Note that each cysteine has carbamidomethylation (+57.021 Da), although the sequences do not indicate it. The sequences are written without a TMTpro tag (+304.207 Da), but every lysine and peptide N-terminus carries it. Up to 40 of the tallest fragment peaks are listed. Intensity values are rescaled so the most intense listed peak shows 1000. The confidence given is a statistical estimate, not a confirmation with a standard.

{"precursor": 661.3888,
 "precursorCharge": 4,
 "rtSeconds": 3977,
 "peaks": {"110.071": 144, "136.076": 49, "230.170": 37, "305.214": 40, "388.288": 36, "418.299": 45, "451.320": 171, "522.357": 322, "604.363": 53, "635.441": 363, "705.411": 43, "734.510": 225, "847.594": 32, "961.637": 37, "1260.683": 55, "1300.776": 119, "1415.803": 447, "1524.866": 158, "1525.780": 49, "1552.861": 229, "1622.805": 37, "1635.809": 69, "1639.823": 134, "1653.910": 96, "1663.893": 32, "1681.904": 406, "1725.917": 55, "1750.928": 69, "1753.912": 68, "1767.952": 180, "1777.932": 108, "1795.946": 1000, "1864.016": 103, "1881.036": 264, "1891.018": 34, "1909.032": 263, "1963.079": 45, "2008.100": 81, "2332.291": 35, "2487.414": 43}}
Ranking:
1) LGETYKDHENIVIAK (confidence 99%)
Modified residues: only the fixed ones
Explained intensity: 86%
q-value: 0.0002
Protein: Protein disulfide-isomerase (P4hb, P04785)
Residues: 412-426
Species: Rattus norvegicus
Observed mass: 2641.526 Da
Ions assigned: 1795.946 (b10), 1415.803 (b7), 1681.904 (b9), 635.441 (y3), 522.357 (y2), 1881.036 (a11), 1909.032 (b11), 1552.861 (b8), 734.510 (y4), 1767.952 (a10), 451.320 (y1), 1524.866 (a8), 110.071 (imm. H), 1300.776 (b6), 1777.932 (b10-H2O), 1653.910 (a9), 2008.100 (b12), 604.363 (b3), 136.076 (imm. Y), 418.299 (b1), 705.411 (b4), 305.214 (whole tag), 961.637 (y6), 1891.018 (b11-H2O), 847.594 (y5), 1663.893 (b9-H2O)

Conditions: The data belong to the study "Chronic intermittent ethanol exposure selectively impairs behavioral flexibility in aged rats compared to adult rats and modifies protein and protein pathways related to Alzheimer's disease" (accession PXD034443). Sampled organism(s): Rattus norvegicus. Conditions of this sample: material: hippocampus; time: young adult (8 weeks old at start); tmt mix: ethanol gavage and water gavage rats; fraction: 5. The protease here was trypsin. What were the spectra measured on? Q Exactive HF.